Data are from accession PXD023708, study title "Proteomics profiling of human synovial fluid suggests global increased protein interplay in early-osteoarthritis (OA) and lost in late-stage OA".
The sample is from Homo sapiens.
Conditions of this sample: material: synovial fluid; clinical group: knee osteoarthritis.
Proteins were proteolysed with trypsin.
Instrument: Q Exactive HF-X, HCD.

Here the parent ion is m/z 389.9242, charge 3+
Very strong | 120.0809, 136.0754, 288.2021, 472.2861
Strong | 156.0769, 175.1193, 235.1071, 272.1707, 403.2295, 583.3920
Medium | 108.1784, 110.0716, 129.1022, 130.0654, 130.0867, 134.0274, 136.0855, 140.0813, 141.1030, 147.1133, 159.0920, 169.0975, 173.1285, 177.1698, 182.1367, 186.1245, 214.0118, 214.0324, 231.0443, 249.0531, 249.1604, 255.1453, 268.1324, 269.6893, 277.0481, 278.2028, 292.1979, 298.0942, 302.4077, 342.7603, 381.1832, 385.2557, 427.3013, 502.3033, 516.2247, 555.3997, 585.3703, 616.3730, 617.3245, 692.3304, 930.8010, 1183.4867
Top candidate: K[+57.0215]IKGVISIPR
P(correct): 55%
Could also be: KIK[+57.0215]GVISIPR, 25%
Same sequence; the site is what is uncertain.
Protein: Apolipoprotein B-100 (APOB, P04114) | Location: 1119-1128 | Organism: Homo sapiens | Measured neutral mass: 1166.751 Da
Assigned peaks (best match): 141.1030 is b2-H2O++, 175.1193 is y1, 255.1453 is y2-NH3, 272.1707 is y2, 292.1979 is b5++, 385.2557 is y3, 427.3013 is b3, 472.2861 is y4, 555.3997 is a5, 583.3920 is b5, 585.3703 is y5